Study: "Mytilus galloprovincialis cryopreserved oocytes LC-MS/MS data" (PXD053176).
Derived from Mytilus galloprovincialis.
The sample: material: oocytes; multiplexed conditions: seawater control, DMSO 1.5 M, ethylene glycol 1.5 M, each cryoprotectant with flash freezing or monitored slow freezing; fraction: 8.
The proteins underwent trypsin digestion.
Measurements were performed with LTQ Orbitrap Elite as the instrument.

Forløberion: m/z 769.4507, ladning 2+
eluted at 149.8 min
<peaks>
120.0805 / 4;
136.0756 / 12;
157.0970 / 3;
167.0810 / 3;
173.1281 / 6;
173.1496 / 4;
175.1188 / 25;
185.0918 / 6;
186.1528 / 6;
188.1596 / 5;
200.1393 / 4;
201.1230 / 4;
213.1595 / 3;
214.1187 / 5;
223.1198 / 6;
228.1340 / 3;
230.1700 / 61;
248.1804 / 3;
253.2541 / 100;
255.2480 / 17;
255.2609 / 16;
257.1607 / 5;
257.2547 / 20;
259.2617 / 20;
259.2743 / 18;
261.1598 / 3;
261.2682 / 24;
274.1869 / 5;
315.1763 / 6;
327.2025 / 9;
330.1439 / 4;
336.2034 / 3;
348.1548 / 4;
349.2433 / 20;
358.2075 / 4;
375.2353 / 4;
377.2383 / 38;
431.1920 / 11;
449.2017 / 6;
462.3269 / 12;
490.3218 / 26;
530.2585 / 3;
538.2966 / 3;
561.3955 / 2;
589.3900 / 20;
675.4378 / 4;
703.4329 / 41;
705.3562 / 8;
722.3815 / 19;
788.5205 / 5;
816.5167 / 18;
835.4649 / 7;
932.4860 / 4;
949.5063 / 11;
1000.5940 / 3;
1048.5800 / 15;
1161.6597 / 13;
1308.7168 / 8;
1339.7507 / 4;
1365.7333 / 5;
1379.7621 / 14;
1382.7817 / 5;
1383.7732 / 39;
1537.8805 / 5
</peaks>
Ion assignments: y1 at 175.12, y2 at 274.19, y3 at 375.24, y4 at 538.30, y6 at 722.38, y7 at 835.46, y8 at 949.51, y9 at 1048.58, y10 at 1161.66, b1 at 377.24, b2 at 490.32, b3 at 589.39, b4 at 703.43, b5 at 816.52, b7 at 1000.59, y2-NH3 at 257.16, y3-NH3 at 358.21, y6-NH3 at 705.36, y8-NH3 at 932.49, a1 at 349.24, a2 at 462.33, a3 at 561.40, a4 at 675.44, a5 at 788.52, int. PS-CO at 157.10, int. PS-H2O at 167.08, int. TV-CO at 173.13, int. PS at 185.09, int. NL-CO at 200.14, int. TV at 201.12, int. IV at 213.16, int. VN at 214.12, int. NL at 228.13, int. IVN at 327.20, int. PSY-H2O at 330.14, int. PSY at 348.15, int. PSYT at 449.20, immonium F at 120.08, immonium Y at 136.08, intact tag at 230.17
Potential peptides:
* (+229.16)-FIVNLPSYTVR - 99%
Modified residues: a TMT 6/10/11-plex tag on the N-terminus; Molecular formula: C70[13C]4H117N16[15N]O18; Monoisotopic mass: 1536.8867 Da; Mass error: +0.1 ppm; Explained intensity: 57%; Bond coverage: 9 of 10; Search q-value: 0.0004; From protein: Proteasome subunit beta (MGAL_10B071292, A0A8B6CKU0); Residues: 181-191; Precursor neutral mass: 1536.887 Da